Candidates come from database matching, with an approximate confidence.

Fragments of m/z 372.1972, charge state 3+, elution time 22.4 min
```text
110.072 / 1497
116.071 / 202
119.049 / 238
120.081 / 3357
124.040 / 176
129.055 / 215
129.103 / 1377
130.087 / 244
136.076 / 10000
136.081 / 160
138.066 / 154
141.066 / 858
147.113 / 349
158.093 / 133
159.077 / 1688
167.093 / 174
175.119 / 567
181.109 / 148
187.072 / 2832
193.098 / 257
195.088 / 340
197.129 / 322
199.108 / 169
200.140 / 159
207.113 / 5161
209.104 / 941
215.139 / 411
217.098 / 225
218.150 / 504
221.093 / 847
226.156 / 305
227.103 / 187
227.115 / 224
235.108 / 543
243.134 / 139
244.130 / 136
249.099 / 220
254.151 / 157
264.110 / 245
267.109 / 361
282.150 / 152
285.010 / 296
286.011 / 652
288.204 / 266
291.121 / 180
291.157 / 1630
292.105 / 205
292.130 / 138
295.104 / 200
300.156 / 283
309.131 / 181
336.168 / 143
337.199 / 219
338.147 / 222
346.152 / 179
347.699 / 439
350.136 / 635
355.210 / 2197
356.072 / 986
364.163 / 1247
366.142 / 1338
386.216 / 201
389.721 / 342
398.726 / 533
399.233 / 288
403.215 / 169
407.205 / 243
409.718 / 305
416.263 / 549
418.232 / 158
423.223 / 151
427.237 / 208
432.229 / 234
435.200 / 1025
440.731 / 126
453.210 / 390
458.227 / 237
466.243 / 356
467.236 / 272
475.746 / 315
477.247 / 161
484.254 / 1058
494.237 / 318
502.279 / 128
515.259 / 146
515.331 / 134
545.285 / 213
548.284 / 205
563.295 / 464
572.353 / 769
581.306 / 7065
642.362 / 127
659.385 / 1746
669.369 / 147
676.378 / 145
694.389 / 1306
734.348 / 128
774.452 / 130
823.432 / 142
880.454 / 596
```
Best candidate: FNGHSGVQLR (high, 99%)
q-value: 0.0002
Observed mass: 1113.570 Da
Peak labels:
- 175.119: y1
- 288.204: y2
- 416.263: y3
- 515.331: y4
- 572.353: y5
- 659.385: y6
- 398.726: y7(2+)
- 427.237: y8(2+)
- 484.254: y9(2+)
- 158.093: y1-17
- 399.233: y3-17
- 642.362: y6-17
- 389.721: y7-18(2+)
- 418.232: y8-18(2+)
- 475.746: y9-17(2+)
- 110.072: imm. H
- 120.081: imm. F

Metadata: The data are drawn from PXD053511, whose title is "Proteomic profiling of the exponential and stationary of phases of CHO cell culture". Material from Cricetulus griseus was analysed. Cleaved with trypsin. Note that the data were acquired on Orbitrap Eclipse with HCD fragmentation.